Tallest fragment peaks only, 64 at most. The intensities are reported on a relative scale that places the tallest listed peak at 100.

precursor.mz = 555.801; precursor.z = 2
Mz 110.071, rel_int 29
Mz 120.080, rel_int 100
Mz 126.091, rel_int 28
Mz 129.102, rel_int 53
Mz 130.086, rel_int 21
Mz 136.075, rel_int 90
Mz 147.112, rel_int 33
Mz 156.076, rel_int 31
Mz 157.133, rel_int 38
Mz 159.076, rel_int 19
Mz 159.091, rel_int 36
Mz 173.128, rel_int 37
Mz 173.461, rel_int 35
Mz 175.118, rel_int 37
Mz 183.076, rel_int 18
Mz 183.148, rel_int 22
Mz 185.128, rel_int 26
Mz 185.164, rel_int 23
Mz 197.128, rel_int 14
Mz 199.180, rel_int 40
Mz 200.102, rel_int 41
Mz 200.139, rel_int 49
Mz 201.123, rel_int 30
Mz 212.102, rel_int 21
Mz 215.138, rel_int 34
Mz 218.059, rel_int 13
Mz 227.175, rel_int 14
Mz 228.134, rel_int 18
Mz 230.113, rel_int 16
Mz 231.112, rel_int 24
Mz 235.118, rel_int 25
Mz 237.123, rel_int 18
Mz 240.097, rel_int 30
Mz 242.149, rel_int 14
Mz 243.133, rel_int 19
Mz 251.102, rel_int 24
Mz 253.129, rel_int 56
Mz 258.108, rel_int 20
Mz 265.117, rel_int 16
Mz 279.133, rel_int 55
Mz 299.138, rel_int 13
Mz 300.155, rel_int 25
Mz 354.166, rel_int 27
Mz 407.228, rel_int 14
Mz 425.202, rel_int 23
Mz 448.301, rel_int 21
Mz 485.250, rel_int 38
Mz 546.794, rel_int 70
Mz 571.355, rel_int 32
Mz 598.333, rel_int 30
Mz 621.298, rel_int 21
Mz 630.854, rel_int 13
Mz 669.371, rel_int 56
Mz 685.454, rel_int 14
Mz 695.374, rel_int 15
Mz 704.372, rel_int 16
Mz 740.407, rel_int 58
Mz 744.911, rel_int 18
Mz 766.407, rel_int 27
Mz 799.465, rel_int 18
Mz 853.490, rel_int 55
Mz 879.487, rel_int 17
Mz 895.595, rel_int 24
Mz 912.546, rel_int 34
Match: EQLAAIFYR
Certainty: 0.99
Modifications: none
Chemical formula: C52H79N13O14
Bonds covered: 6 of 8
Observed mass: 1109.587 Da
Residues whose order the peaks leave open: E1-Q2, F7-Y8
Annotation: 175.118 -> y1 | 485.250 -> y3 | 598.333 -> y4 | 669.371 -> y5 | 740.407 -> y6 | 853.490 -> y7 | 258.108 -> b2 | 240.097 -> b2-H2O | 354.166 -> b3-NH3 | 425.202 -> b4-NH3 | 230.113 -> a2 | 546.794 -> parent-H2O++ | 120.080 -> immonium F | 136.075 -> immonium Y

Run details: Peptides were produced with trypsin as the protease. Which instrument and fragmentation? Orbitrap Fusion and HCD.